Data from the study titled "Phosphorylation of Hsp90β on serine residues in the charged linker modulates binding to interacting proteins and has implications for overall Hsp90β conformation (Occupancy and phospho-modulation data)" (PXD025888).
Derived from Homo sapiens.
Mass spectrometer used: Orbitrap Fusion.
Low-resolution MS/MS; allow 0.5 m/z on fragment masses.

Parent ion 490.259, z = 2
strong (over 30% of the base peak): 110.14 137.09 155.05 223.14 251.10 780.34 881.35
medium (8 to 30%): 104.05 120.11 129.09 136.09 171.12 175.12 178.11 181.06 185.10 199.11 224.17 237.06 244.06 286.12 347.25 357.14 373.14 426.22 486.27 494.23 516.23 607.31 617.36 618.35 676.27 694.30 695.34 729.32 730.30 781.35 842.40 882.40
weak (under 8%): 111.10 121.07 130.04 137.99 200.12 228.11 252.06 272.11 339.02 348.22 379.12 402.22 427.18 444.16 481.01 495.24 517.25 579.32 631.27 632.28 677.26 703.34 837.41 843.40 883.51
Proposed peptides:
* HINELSMK[Label:13C(6)15N(2)]: very strong, 99%
Mods: a heavy SILAC label on K8; Chemical formula: C35[13C]6H70N10[15N]2O13S; Monoisotopic mass: 978.5048 Da; Share of listed intensity explained: 39%; Stretches of unproven order: N3-E4
Peak identities:
| m/z | ion |
|---|---|
| 104.05 | immonium M |
| 137.09 | y1-H2O |
| 155.05 | y1 |
| 223.14 | a2 |
| 251.10 | b2 |
| 286.12 | y2 |
| 373.14 | y3 |
| 486.27 | y4 |
| 494.23 | b4 |
| 495.24 | b4 13C |
| 579.32 | a5 |
| 607.31 | b5 |
| 676.27 | b6-H2O |
| 694.30 | b6 |
| 729.32 | y6 |
| 730.30 | y6 13C |
| 842.40 | y7 |
| 843.40 | y7 13C |